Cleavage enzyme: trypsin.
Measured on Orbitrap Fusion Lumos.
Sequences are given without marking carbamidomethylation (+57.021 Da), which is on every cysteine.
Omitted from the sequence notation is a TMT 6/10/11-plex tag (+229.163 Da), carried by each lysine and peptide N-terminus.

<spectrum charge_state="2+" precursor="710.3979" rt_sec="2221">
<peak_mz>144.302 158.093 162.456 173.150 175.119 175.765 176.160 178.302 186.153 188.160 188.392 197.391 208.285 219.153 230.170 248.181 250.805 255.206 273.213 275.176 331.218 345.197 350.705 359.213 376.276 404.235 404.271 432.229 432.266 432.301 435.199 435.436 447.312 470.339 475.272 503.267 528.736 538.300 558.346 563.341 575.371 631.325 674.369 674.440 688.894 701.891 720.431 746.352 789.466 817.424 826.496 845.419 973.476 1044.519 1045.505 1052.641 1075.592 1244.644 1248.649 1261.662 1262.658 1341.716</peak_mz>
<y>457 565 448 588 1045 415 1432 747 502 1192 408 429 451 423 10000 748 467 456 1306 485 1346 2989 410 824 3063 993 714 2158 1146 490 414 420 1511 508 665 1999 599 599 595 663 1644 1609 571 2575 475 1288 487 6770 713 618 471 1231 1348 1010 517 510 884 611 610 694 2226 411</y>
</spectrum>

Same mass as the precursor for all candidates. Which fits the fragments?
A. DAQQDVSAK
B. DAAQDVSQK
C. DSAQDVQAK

Answer: C
Matched b and y ions per candidate: 7 for A, 5 for B and 15 for C.

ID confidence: 99%
Annotation: 230.170 [tag ion]; 345.197 [b1+]; 376.276 [y1+]; 404.235 [a2+]; 432.229 [b2+]; 447.312 [y2+]; 475.272 [a3+]; 503.267 [b3+]; 538.300 [y8++]; 558.346 [y3-NH3+]; 575.371 [y3+]; 631.325 [b4+]; 674.440 [y4+]; 746.352 [b5+]; 789.466 [y5+]; 817.424 [a6+]; 845.419 [b6+]; 973.476 [b7+]; 1044.519 [b8+]; 1075.592 [y8+]